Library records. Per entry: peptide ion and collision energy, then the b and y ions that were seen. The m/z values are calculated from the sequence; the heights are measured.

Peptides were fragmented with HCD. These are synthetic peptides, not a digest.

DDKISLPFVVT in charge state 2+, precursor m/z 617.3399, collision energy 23
120.066,98 y1
219.134,581 y2
231.061,11 b2
318.202,35 y3
359.156,33 b3
385.208,73 b7(2+)
458.742,146 b8(2+)
465.271,11 y4
472.240,66 b4
508.277,1000 b9(2+)
557.811,453 b10(2+)
559.272,68 b5
562.324,346 y5
672.356,292 b6
675.408,41 y6
762.440,13 y7
769.409,15 b7
875.524,9 y8
916.477,283 b8
1003.619,5 y9
1015.546,661 b9
1114.614,59 b10

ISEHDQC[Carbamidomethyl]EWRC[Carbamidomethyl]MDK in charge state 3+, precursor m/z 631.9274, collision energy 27
147.113,240 y1
201.123,114 b2
262.140,70 y2
448.199,219 y6(2+)
467.225,49 b4
553.211,35 y4
582.252,112 b5
592.736,39 y8(2+)
656.765,88 y9(2+)
714.279,322 y10(2+)
751.301,70 b11(2+)
782.808,612 y11(2+)
847.329,452 y12(2+)
874.335,457 b13(2+)
890.845,1000 y13(2+)
895.391,38 y6
999.384,63 b8
1427.550,46 y10

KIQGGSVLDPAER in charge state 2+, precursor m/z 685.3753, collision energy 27
175.119,55 y1
242.186,59 b2
304.162,4 y2
370.245,62 b3
427.266,18 b4
472.246,1000 y9(2+)
472.251,1000 y4
484.288,14 b5
564.786,89 y11(2+)
571.320,26 b6
587.278,68 y5
621.328,26 y12(2+)
670.388,39 b7
700.362,95 y6
783.472,27 b8
799.431,40 y7
886.463,38 y8
898.499,533 b9
943.484,41 y9
1000.506,217 y10
1066.589,6 b11
1128.564,210 y11
1195.632,24 b12
1241.648,79 y12

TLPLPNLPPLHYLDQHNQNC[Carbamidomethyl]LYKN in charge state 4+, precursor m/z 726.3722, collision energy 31
133.061,26 y1
215.139,561 b2
261.156,262 y2
312.192,59 b3
424.219,119 y3
659.802,127 y10(2+)
697.334,38 y5
718.678,374 y17(3+)
773.857,42 y12(2+)
794.387,43 y19(3+)
811.377,42 y6
826.738,725 y20(3+)
855.389,108 y13(2+)
864.432,54 y21(3+)
939.435,43 y7
1028.987,239 y16(2+)
1053.478,53 y8
1077.513,1000 y17(2+)
1134.055,134 y18(2+)
1239.603,187 y20(2+)

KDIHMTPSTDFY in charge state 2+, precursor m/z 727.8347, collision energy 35
182.081,792 y1
244.129,151 b2
329.150,622 y2
357.213,154 b3
363.684,67 b6(2+)
412.210,81 b7(2+)
455.726,108 b8(2+)
494.272,632 b4
506.250,30 b9(2+)
545.224,23 y4
563.763,331 b10(2+)
625.313,645 b5
637.298,30 b11(2+)
726.360,1000 b6
729.309,197 y6
830.357,51 y7
910.445,93 b8
1011.493,73 b9
1126.520,562 b10
1273.588,64 b11

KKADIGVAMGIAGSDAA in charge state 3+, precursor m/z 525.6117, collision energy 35
129.102,1000 b2(2+)
161.092,680 y2
257.197,72 b2
276.119,36 y3
328.234,41 b3
356.721,71 b7(2+)
363.151,11 y4
392.240,116 b8(2+)
420.173,24 y5
443.261,124 b4
457.760,54 b9(2+)
486.271,420 b10(2+)
491.210,50 y6
542.813,462 b11(2+)
556.345,142 b5
578.331,245 b12(2+)
606.842,146 b13(2+)
613.367,167 b6
650.358,75 b14(2+)
707.872,330 b15(2+)
712.435,243 b7
743.390,50 b16(2+)
783.472,234 b8
914.513,106 b9
971.534,268 b10
1084.618,134 b11
1155.655,20 b12

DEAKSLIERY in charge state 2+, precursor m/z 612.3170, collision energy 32
182.081,9 y1
245.077,281 b2
316.114,59 b3
338.182,56 y2
444.209,22 b4
454.764,140 y7(2+)
467.225,83 y3
490.282,178 y8(2+)
521.780,45 b9(2+)
531.241,28 b5
554.803,67 y9(2+)
580.309,155 y4
644.325,14 b6
693.393,231 y5
757.409,7 b7
780.425,1000 y6
886.452,6 b8
908.520,205 y7
979.557,155 y8

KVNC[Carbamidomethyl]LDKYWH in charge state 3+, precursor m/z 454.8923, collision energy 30
156.077,1000 y1
228.171,30 b2
251.626,7 b4(2+)
253.113,21 y3(2+)
308.168,7 b5(2+)
317.161,143 y4(2+)
342.156,217 y2
342.214,56 b3
374.674,48 y5(2+)
431.216,24 y6(2+)
502.244,153 b4
505.219,247 y3
511.232,187 y7(2+)
568.253,447 y8(2+)
604.300,32 b9(2+)
615.328,32 b5
617.787,556 y9(2+)
633.314,125 y4
730.355,103 b6
748.341,186 y5
858.450,20 b7
861.425,71 y6
1021.456,58 y7
1135.499,8 y8

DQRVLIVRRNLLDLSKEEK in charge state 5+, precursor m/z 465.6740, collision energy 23
147.113,98 y1
203.103,14 y3(2+)
267.150,21 y4(2+)
276.155,93 y2
367.208,503 y6(2+)
405.198,60 y3
417.586,41 b10(3+)
492.976,91 b12(3+)
531.318,1000 b13(3+)
533.293,80 y4
569.013,163 b14(3+)
598.023,237 b15(3+)
620.325,54 y5
640.722,77 b16(3+)

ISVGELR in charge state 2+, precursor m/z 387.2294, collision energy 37
175.119,496 y1
201.123,133 b2
288.203,751 y2
417.246,34 y3
474.267,491 y4
486.256,7 b5
573.336,499 y5
660.367,1000 y6

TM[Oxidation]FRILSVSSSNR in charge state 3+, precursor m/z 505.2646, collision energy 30
175.119,137 y1
249.090,78 b2
275.633,11 y5(2+)
276.634,49 b4(2+)
289.162,16 y2
333.176,46 b5(2+)
376.194,128 y3
389.718,50 b6(2+)
433.234,79 b7(2+)
463.226,325 y4
526.284,13 b9(2+)
550.258,1000 y5
552.260,121 b4
559.817,34 y10(2+)
633.352,391 y11(2+)
649.326,181 y6
665.344,158 b5
706.869,76 y12(2+)
736.358,315 y7
778.428,85 b6
849.442,53 y8
865.460,220 b7
964.528,38 b8

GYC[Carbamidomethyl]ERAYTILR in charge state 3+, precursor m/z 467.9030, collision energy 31
175.119,89 y1
221.092,34 b2
288.203,41 y2
333.637,4 b5(2+)
401.287,50 y3
446.772,49 y7(2+)
502.335,89 y4
511.293,167 y8(2+)
591.308,1000 y9(2+)
665.398,40 y5
666.266,8 b5
672.840,16 y10(2+)
736.435,47 y6
737.304,21 b6

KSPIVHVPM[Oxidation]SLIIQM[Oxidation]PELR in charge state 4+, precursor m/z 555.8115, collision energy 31
157.097,13 b3(2+)
175.119,104 y1
216.134,50 b2
257.653,167 y4(2+)
288.203,198 y2
331.171,24 y5(2+)
331.703,50 b6(2+)
364.867,20 b10(3+)
381.237,33 b7(2+)
395.200,47 y6(2+)
417.246,45 y3
451.742,24 y7(2+)
503.281,66 b9(2+)
514.298,1000 y4
525.340,27 b5
546.797,219 b10(2+)
569.649,24 b15(3+)
603.339,534 b11(2+)
659.881,745 b12(2+)
661.334,290 y5
716.423,161 b13(2+)
761.467,72 b7
780.453,67 b14(2+)
789.392,200 y6
902.476,81 y7
1015.560,21 y8
1205.671,15 b11

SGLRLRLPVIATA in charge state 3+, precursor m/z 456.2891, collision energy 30
191.103,249 y2
258.145,12 b3
342.219,17 b6(2+)
398.761,32 b7(2+)
496.822,538 b9(2+)
553.364,812 b10(2+)
588.882,1000 b11(2+)
639.406,336 b12(2+)
640.414,92 y12(2+)